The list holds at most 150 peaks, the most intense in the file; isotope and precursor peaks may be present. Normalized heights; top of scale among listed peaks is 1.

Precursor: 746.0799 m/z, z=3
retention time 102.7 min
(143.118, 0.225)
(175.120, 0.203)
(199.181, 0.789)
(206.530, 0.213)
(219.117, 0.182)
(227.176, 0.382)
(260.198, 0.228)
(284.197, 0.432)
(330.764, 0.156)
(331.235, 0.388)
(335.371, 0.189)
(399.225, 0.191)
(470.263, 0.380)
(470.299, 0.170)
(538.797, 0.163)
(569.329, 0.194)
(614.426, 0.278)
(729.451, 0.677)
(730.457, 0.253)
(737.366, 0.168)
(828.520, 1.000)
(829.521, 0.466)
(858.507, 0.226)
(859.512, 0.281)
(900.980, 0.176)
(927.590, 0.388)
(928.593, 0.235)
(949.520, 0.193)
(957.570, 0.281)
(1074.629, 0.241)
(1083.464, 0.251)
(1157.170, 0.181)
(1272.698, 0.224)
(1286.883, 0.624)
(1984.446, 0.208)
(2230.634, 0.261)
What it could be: {"IIGINGDFFANM(+15.99)VVDAVLAIK": "90%"}
Formula: C103H166N24O29S
Matched intensity: 54%
Cleavages seen: 9 of 20
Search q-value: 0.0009
Protein's organism: Homo sapiens
Observed mass: 2235.218 Da
Fragment annotation: {"199.181": "a(2)", "227.176": "b(2)", "260.198": "y(2)", "284.197": "b(3)", "331.235": "y(3)", "399.225": "internal DAVL", "614.426": "y(6)", "729.451": "y(7)", "730.457": "y(7) iso1", "828.520": "y(8)", "829.521": "y(8) iso1", "927.590": "y(9)", "928.593": "y(9) iso1", "1074.629": "y(10)"}

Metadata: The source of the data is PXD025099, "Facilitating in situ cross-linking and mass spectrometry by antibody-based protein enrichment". The sample derives from Homo sapiens. Recorded for this sample: treatment: no cross-linker; extract: anti-CCT antibody immunoprecipitation. Digestion protease: trypsin. Note that the data were acquired on Q Exactive HF with HCD fragmentation.